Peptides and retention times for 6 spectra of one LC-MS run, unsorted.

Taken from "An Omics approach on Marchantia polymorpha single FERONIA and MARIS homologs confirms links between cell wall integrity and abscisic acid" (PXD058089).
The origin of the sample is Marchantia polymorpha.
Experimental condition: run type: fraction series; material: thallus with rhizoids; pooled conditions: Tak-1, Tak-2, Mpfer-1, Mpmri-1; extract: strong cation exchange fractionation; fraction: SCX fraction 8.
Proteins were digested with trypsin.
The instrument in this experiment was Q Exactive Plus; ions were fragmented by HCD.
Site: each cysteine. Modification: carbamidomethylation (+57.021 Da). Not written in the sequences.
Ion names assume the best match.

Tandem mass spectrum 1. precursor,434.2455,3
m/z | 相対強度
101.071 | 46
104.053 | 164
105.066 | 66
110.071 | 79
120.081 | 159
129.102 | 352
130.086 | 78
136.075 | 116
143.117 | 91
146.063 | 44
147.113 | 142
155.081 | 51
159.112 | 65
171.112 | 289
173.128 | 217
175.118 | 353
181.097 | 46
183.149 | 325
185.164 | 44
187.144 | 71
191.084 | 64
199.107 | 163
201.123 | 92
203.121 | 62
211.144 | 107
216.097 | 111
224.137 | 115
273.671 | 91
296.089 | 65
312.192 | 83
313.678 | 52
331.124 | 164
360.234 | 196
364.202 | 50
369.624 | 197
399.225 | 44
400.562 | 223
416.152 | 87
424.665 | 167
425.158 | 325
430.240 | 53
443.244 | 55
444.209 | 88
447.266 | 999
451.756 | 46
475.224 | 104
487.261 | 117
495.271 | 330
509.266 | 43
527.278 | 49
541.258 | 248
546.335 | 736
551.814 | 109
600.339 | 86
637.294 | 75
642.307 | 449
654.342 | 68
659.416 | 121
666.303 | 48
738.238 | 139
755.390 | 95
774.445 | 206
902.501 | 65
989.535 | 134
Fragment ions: 175.118 [y1 +R]; 360.234 [y3 +GK]; 447.266 [y4 +S]; 224.137 [y4²⁺]; 546.335 [y5 +V]; 273.671 [y5²⁺]; 659.416 [y6 +I]; 774.445 [y7 +D]; 902.501 [y8 +Q]; 451.756 [y8²⁺]; 989.535 [y9 +S]; 495.271 [y9²⁺]; 551.814 [y10²⁺ +I]; 600.339 [y11²⁺ +P]; 400.562 [y11³⁺]; 199.107 [b2 +TP]; 312.192 [b3 +I]; 399.225 [b4 +S]; 527.278 [b5 +Q]; 642.307 [b6 +D]; 755.390 [b7 +I]; 430.240 [y4-NH3]; 443.244 [y8-NH3²⁺]; 181.097 [b2-H2O]; 509.266 [b5-H2O]; 171.112 [a2]; 173.128 [int. IS-CO]; 183.149 [int. PI-CO]; 201.123 [int. IS]; 211.144 [int. PI]; 216.097 [int. SQ]; 331.124 [int. SQD]; 444.209 [int. ISQD]; 541.258 [int. PISQD]; 654.342 [int. PISQDI]; 101.071 [imm(Q)]
Putative IDs:
1) TPISQDIVSGKR, probability 0.99
Elution time: 40.2 minutes

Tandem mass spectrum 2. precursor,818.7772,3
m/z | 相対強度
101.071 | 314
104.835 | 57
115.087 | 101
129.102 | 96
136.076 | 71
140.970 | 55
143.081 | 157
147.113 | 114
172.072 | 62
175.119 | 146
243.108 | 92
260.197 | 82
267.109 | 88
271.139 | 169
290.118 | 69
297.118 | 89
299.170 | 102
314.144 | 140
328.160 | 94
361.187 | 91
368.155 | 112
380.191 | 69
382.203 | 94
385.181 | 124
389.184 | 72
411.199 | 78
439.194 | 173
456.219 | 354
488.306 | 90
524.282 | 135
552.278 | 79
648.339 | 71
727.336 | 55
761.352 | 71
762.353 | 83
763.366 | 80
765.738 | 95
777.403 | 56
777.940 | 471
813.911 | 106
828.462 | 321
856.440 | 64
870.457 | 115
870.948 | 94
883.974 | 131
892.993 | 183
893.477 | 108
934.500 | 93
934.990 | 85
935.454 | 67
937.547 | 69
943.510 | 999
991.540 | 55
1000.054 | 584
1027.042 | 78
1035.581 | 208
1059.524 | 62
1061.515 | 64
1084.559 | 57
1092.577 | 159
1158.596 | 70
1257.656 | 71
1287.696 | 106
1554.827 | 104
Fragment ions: 147.113 [y1 +K]; 260.197 [y2 +I]; 488.306 [y4 +EV]; 937.547 [y8]; 777.940 [y14²⁺]; 828.462 [y15²⁺ +T]; 892.993 [y16²⁺ +E]; 943.510 [y17²⁺ +T]; 1000.054 [y18²⁺ +I]; 1035.581 [y19²⁺ +A]; 1092.577 [y20²⁺ +N]; 143.081 [b2 +AA]; 271.139 [b3 +Q]; 385.181 [b4 +N]; 456.219 [b5 +A]; 129.102 [y1-H2O]; 883.974 [y16-H2O²⁺]; 934.500 [y17-H2O²⁺]; 934.990 [y17-NH3²⁺]; 991.540 [y18-NH3²⁺]; 368.155 [b4-NH3]; 439.194 [b5-NH3]; 552.278 [b6-NH3]; 115.087 [a2]; 243.108 [int. QN]; 299.170 [int. NAI]; 314.144 [int. AQN]; 101.071 [imm(Q)]
Putative IDs:
1) AAQNAITETPAVNHVNHVVEVIK, probability 0.99
Elution time: 69.9 minutes

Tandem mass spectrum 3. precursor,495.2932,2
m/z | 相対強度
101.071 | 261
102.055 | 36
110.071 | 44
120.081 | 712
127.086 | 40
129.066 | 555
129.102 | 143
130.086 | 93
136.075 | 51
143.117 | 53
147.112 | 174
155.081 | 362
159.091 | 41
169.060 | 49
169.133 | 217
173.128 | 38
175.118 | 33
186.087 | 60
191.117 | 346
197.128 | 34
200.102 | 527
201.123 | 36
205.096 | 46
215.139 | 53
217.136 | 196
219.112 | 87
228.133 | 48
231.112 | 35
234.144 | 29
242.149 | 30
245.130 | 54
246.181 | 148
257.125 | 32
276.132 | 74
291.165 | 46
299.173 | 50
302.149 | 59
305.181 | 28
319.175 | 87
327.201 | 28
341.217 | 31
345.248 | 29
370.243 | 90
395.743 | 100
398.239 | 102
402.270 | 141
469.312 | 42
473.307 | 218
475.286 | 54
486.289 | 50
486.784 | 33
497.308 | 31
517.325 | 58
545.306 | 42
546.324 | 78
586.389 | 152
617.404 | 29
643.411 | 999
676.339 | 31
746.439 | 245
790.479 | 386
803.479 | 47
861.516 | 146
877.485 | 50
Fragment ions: 147.112 [y1 +K]; 246.181 [y2 +V]; 345.248 [y3 +V]; 402.270 [y4 +G]; 473.307 [y5 +A]; 586.389 [y6 +L]; 643.411 [y7 +G]; 790.479 [y8 +F]; 395.743 [y8²⁺]; 861.516 [y9 +A]; 129.066 [b2 +GA]; 200.102 [b3 +A]; 129.102 [y1-H2O]; 130.086 [y1-NH3]; 101.071 [a2]; 486.289 [parent-H2O²⁺]; 191.117 [int. AF-CO]; 205.096 [int. FG]; 219.112 [int. AF]; 228.133 [int. AGV]; 242.149 [int. GLA]; 276.132 [int. AFG]; 299.173 [int. GLAG]; 327.201 [int. AGVV]; 341.217 [int. LAGV]; 120.081 [imm(F)]
Putative IDs:
1) GAAFGLAGVVK, probability 0.99
Likely interfering peptide: LMSLAGLASK (2+, m/z 495.79): 234.144 [y2]; 245.130 [b2]; 305.181 [y3]; 475.286 [y5]; 546.324 [y6]; 746.439 [y8]
Elution time: 72.1 minutes

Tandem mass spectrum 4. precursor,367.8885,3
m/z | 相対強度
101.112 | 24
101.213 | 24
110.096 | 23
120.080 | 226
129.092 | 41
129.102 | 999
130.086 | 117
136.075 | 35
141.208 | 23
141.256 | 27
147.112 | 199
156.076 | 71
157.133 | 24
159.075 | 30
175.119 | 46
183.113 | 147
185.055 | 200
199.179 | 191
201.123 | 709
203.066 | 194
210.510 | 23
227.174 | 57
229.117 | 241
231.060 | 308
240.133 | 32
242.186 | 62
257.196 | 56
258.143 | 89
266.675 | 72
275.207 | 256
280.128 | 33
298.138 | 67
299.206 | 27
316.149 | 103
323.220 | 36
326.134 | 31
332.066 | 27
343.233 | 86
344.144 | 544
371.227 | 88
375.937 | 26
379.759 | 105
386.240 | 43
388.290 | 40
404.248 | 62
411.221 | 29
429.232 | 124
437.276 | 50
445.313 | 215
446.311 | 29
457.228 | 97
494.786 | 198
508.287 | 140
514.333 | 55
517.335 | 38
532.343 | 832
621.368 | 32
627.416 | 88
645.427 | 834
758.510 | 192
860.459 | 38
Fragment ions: 147.112 [y1 +K]; 275.207 [y2 +K]; 388.290 [y3 +L]; 445.313 [y4 +G]; 532.343 [y5 +S]; 266.675 [y5²⁺]; 645.427 [y6 +L]; 323.220 [y6²⁺]; 758.510 [y7 +I]; 379.759 [y7²⁺]; 437.276 [y8²⁺ +D]; 494.786 [y9²⁺ +D]; 229.117 [b2 +ID]; 344.144 [b3 +D]; 457.228 [b4 +I]; 129.102 [y1-H2O]; 130.086 [y1-NH3]; 257.196 [y2-H2O]; 514.333 [y5-H2O]; 627.416 [y6-H2O]; 326.134 [b3-H2O]; 201.123 [a2]; 316.149 [a3]; 429.232 [a4]; 199.179 [int. IL-CO]; 203.066 [int. DD-CO]; 227.174 [int. IL]; 231.060 [int. DD]; 240.133 [int. LSG-H2O]; 242.186 [int. LK]; 258.143 [int. LSG]; 299.206 [int. GLK]; 371.227 [int. ILSG]; 386.240 [int. SGLK]
Putative IDs:
1) IDDILSGLKK, probability 0.99
Elution time: 63.1 minutes

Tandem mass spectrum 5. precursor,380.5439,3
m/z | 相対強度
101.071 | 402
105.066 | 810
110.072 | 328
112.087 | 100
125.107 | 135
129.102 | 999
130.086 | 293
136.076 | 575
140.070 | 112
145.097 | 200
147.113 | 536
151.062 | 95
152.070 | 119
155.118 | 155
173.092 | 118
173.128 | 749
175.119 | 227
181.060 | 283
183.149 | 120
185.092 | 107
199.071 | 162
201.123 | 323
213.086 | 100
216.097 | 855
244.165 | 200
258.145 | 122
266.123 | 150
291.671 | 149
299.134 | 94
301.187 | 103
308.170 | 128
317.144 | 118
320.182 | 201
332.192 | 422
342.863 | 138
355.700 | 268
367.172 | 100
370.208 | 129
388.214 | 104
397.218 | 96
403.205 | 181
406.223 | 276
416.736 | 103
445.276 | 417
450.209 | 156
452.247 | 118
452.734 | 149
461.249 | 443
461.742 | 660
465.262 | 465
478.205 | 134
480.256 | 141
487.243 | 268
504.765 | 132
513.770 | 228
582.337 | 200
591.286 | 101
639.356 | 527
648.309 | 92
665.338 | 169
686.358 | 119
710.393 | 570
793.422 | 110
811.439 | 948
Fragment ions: 147.113 [y1 +K]; 332.192 [y3 +GQ]; 445.276 [y4 +L]; 582.337 [y5 +H]; 291.671 [y5²⁺]; 639.356 [y6 +G]; 320.182 [y6²⁺]; 710.393 [y7 +A]; 355.700 [y7²⁺]; 811.439 [y8 +T]; 406.223 [y8²⁺]; 513.770 [y10²⁺ +SQ]; 201.123 [b2 +LS]; 129.102 [y1-H2O]; 130.086 [y1-NH3]; 258.145 [y2-NH3]; 397.218 [y8-H2O²⁺]; 461.249 [y9-H2O²⁺]; 461.742 [y9-NH3²⁺]; 504.765 [y10-H2O²⁺]; 173.128 [a2]; 301.187 [a3]; 145.097 [int. TA-CO]; 173.092 [int. TA]; 216.097 [int. SQ]; 266.123 [int. AGH]; 299.134 [int. SQT-H2O]; 308.170 [int. GHL]; 317.144 [int. SQT]; 367.172 [int. TAGH]; 101.071 [imm(Q)]; 110.072 [imm(H)]
Putative IDs:
1) LSQTAGHLGQK, probability 0.99
Elution time: 16.0 minutes

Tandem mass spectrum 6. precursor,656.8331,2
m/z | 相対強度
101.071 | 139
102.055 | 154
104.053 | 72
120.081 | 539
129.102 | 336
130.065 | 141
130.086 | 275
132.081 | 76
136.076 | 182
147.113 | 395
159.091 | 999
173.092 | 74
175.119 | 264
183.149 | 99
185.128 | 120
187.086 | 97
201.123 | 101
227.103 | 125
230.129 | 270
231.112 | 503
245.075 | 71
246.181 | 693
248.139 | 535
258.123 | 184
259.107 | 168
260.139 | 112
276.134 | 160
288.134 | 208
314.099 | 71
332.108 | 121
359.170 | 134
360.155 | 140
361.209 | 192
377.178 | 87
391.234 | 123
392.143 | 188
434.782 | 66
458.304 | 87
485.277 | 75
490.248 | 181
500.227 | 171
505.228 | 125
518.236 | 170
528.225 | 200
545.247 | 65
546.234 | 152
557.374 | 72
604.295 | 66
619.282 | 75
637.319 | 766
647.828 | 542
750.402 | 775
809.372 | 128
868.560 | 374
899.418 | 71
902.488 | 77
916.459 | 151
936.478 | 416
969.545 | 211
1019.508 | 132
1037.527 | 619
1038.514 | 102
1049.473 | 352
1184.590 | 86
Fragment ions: 147.113 [y1 +K]; 246.181 [y2 +V]; 361.209 [y3 +D]; 490.248 [y4 +E]; 637.319 [y5 +F]; 750.402 [y6 +L]; 936.478 [y7 +W]; 1037.527 [y8 +T]; 1184.590 [y9 +F]; 276.134 [b2 +QF]; 377.178 [b3 +T]; 129.102 [y1-H2O]; 130.086 [y1-NH3]; 1019.508 [y8-H2O]; 258.123 [b2-H2O]; 259.107 [b2-NH3]; 359.170 [b3-H2O]; 360.155 [b3-NH3]; 545.247 [b4-H2O]; 546.234 [b4-NH3]; 1049.473 [b8-H2O]; 101.071 [a1]; 248.139 [a2]; 647.828 [parent-H2O²⁺]; 245.075 [int. ED]; 260.139 [int. TW-CO]; 288.134 [int. TW]; 392.143 [int. FED]; 505.228 [int. LFED]; 102.055 [imm(E)]; 120.081 [imm(F)]; 159.091 [imm(W)]
Putative IDs:
1) QFTWLFEDVK, probability 0.99
Elution time: 89.3 minutes